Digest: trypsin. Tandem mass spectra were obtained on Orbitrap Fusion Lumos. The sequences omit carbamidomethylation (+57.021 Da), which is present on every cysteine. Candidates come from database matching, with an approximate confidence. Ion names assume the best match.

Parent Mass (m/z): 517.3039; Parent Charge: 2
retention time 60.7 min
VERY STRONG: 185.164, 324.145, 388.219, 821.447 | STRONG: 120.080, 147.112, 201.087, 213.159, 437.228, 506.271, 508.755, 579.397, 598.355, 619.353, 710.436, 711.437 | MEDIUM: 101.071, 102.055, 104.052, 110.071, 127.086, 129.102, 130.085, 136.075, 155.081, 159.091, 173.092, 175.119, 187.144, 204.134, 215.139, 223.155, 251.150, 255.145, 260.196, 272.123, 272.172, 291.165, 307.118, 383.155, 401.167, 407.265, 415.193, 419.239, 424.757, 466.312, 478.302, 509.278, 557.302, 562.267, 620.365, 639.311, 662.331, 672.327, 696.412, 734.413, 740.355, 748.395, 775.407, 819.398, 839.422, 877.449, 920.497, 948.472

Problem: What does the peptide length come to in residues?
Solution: It has 10 residues.

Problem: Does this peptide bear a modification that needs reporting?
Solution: No, none to report.

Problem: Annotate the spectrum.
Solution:
y1 +K 147.112
y2 +L 260.196
y3 +F 407.265
y4 +A 478.302
y7 +NAA 734.413
y8 +S 821.447
b2 +IV 213.159
y1-H2O 129.102
y1-NH3 130.085
a2 185.164
immonium F 120.080

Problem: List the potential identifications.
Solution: IVSNAAAFLK (99%)